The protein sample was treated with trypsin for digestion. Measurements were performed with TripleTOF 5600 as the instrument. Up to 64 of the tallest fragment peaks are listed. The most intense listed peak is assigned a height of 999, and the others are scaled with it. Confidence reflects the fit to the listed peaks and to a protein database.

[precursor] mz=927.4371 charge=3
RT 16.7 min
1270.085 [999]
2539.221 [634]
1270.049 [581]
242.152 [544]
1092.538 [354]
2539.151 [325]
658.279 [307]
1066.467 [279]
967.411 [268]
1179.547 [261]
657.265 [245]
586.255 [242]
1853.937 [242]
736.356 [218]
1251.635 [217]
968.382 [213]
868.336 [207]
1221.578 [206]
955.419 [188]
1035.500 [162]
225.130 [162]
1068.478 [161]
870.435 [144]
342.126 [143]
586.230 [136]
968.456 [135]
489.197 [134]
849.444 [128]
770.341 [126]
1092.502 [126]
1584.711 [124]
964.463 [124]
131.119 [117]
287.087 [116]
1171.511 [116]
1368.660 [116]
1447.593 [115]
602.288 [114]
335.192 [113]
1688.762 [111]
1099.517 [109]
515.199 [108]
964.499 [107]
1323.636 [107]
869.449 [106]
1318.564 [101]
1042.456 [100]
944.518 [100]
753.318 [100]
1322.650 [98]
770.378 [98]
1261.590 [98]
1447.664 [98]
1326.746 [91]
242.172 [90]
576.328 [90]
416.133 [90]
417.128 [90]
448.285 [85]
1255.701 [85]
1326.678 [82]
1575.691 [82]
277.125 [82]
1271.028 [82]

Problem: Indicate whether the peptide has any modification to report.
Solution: Affirmative: carbamidomethylation on C19.

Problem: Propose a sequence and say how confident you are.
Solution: IQPEDFITHDSEFEGADIC[+57.0215]QLSTK (high)

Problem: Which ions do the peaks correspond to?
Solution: y22++ = 1270.085, b2 = 242.152, y10 = 1092.538, y22 = 2539.151, b10-NH3 = 1179.547, y6 = 736.356, y11 = 1221.578, y9 = 1035.500, PEDF internal = 489.197, y7 = 849.444, y14 = 1584.711, y8 = 964.463, y12 = 1368.660, y11-H2O++ = 602.288, y3 = 335.192, b14 = 1688.762, y19++ = 1099.517, y5 = 576.328, y4 = 448.285